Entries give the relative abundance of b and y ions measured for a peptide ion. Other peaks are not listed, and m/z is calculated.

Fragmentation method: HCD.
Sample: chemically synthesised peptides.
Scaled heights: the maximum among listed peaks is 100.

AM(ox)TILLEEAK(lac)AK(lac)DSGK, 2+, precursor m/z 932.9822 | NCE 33
677.346   100 y6
320.127   94 b3
1206.585   84 y10
1432.753   79 y12
1319.669   79 y11
219.080   70 b2
606.309   70 y5
877.463   55 y7
948.500   49 y8
406.193   48 y4
291.166   44 y3
1077.542   42 y9
433.212   33 b4
147.113   31 y1
204.134   17 y2
1646.885   10 y14
546.296   8 b5
1545.837   6 y13

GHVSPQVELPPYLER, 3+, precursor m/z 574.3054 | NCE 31
774.414   100 y6
387.711   83 y6++
175.119   62 y1
606.299   60 b6
677.362   58 y5
834.410   54 b8
887.499   27 y7
339.184   23 y5++
705.368   19 b7
1016.541   18 y8
947.495   18 b9
304.162   14 y2
353.188   13 b7++
417.709   12 b8++
381.188   11 b4
303.653   11 b6++
294.156   7 b3
508.774   5 y8++
714.380   5 y12++
417.246   4 y3
478.241   3 b5
580.309   3 y4
1044.547   3 b10
444.253   2 y7++
474.251   2 b9++
622.338   2 y10++
239.624   2 b5++
558.308   2 y9++
773.899   1 b14++

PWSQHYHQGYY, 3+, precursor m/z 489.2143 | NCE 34
182.081   100 y1
284.139   44 b2
561.249   38 b9++
468.709   33 b7++
799.352   24 b6
532.738   24 b8++
636.289   21 b5
936.411   13 b7
345.145   12 y2
371.171   9 b3
967.406   9 y7
499.230   9 b4
484.206   5 y7++
667.283   5 y5
591.752   4 y9++
318.648   4 b5++
1121.491   3 b9
830.347   2 y6
530.225   2 y4
684.791   2 y10++
642.781   2 b10++

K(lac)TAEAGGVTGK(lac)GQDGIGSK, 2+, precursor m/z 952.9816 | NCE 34
761.379   100 y8
1119.564   77 y11
1332.675   70 y14
461.272   66 y5
1018.516   64 y10
373.208   52 b3
1403.713   49 y15
291.166   46 y3
302.171   44 b2
576.299   35 y6
961.495   26 y9
1275.654   26 y13
502.251   21 b4
1603.792   20 y17
1532.755   17 y16
687.331   13 b7
147.113   12 y1
1218.632   11 y12
704.357   11 y7

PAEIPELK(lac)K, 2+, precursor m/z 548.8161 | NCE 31
686.408   100 y5
298.140   70 b3
169.097   64 b2
147.113   47 y1
347.229   28 y2
999.572   22 y8
928.535   16 y7
799.492   12 y6
411.224   11 b4
460.313   9 y3
589.356   2 y4
950.519   2 b8
508.277   1 b5

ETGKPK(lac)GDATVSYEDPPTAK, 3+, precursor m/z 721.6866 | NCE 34
513.303   100 y5
1007.468   19 y9
920.436   9 y8
757.373   8 y7
416.250   7 y4
1057.516   7 b10
628.330   6 y6
938.470   4 y17++
956.468   4 b9
1106.536   3 y10
147.113   3 y1
218.150   2 y2
885.431   2 b8
319.198   2 y3
1207.584   2 y11
231.098   2 b2
1156.584   2 b11
713.383   2 b6
770.404   1 b7
416.214   1 b4
529.262   1 b10++
622.312   1 b12++
1243.616   1 b12
460.722   1 y8++
257.155   1 y5++
604.296   1 y11++

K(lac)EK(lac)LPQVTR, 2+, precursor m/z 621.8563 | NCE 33
600.346   100 y5
913.547   53 y7
530.282   49 b3
713.430   30 y6
1042.589   23 y8
330.166   18 b2
175.119   10 y1
643.366   6 b4
276.167   6 y2
375.235   5 y3
503.294   3 y4
300.677   1 y5++

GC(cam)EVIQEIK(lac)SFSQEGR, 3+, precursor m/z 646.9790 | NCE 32
810.374   100 y7
576.274   74 y5
1010.490   54 y8
723.342   42 y6
489.242   27 y4
232.140   23 y2
175.119   18 y1
361.183   18 y3
446.170   12 b4
1252.617   11 y10
1123.574   10 y9
505.749   9 y8++
347.102   7 b3
362.175   6 y6++
562.291   5 y9++
245.124   3 y4++
690.841   3 y11++
559.254   2 b5
181.095   2 y3++
816.356   1 b7
288.640   1 y5++
1380.675   1 y11
608.798   1 b10++
405.691   1 y7++
218.059   1 b2

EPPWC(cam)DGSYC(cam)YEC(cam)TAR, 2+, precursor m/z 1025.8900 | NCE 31
961.369   100 y15++
959.371   99 y7
912.842   96 y14++
1381.515   92 y11
1122.434   90 y8
1266.488   69 y10
507.234   68 y4
175.119   58 y1
1541.545   57 y12
1209.466   51 y9
799.340   48 y6
227.103   45 b2
246.156   43 y2
347.204   41 y3
636.277   41 y5
1824.677   27 y14
1727.625   22 y13
670.265   14 b5
864.316   12 y13++
324.155   10 b3
1092.409   8 b9
510.235   5 b4

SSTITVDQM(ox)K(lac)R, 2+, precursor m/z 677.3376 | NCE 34
965.472   100 y7
765.356   62 y5
175.119   54 y1
864.424   40 y6
650.329   28 y4
276.119   21 b3
1078.556   17 y8
375.235   9 y2
490.251   8 b5
1179.604   8 y9
522.270   8 y3
389.203   7 b4

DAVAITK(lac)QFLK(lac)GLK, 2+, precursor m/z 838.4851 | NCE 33
1206.709   100 y9
286.140   96 b3
357.177   73 b4
187.071   46 b2
1319.793   41 y10
517.334   37 y4
1105.662   37 y8
317.218   32 y3
777.487   31 y6
905.545   31 y7
1390.830   30 y11
147.113   26 y1
630.419   20 y5
470.261   9 b5
603.858   6 y9++
571.309   5 b6
260.197   5 y2
1046.552   5 b9
553.334   4 y8++
899.483   3 b8
386.216   2 b7++